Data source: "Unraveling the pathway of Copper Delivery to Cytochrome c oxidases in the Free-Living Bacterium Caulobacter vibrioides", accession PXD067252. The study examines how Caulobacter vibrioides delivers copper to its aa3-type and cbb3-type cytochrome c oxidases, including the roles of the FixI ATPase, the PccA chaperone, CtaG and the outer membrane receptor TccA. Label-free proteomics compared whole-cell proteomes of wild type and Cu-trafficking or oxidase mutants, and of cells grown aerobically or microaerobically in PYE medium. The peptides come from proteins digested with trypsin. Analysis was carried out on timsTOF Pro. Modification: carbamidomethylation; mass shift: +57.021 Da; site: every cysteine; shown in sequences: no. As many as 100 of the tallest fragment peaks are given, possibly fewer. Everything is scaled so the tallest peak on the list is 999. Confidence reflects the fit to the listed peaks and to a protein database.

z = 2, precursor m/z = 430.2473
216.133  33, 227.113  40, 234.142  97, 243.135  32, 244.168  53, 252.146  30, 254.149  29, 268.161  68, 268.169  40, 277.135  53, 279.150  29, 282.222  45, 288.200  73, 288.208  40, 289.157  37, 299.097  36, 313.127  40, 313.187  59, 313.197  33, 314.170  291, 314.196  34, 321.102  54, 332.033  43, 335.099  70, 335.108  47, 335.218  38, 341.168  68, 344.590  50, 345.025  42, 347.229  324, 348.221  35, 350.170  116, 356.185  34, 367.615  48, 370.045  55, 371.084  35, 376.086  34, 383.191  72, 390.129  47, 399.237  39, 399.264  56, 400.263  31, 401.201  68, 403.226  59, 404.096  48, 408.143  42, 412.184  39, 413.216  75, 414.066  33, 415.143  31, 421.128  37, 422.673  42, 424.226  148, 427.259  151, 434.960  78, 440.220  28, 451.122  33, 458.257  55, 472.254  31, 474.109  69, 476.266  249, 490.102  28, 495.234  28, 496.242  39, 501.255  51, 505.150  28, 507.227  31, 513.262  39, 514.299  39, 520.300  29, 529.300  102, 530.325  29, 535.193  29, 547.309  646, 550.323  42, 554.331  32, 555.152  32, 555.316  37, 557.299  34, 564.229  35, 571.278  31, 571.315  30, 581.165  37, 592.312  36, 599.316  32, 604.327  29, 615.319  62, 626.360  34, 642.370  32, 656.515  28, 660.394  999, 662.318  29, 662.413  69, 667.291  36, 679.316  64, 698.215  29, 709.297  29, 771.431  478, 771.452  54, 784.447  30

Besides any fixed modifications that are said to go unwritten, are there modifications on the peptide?
Nope.

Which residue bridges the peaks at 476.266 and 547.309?
Between the peaks lies a gap of 71.043, matching alanine (A), for which the residue mass is 71.037.

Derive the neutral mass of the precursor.
858.480 Da, obtained as 2 × (m/z − 1.00728).

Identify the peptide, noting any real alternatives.
AQIAELSK
Match confidence: 0.99

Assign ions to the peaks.
660.39: y(6)
547.31: y(5)
771.43: y(7)-NH3
347.23: y(3)
314.17: IAE internal
476.27: y(4)
529.30: y(5)-H2O
234.14: y(2)
401.20: AELS internal
313.19: b(3)
458.26: y(4)-H2O
496.24: b(5)-NH3
513.26: b(5)
626.36: b(6)
216.13: y(2)-H2O
243.14: EL internal
642.37: y(6)-H2O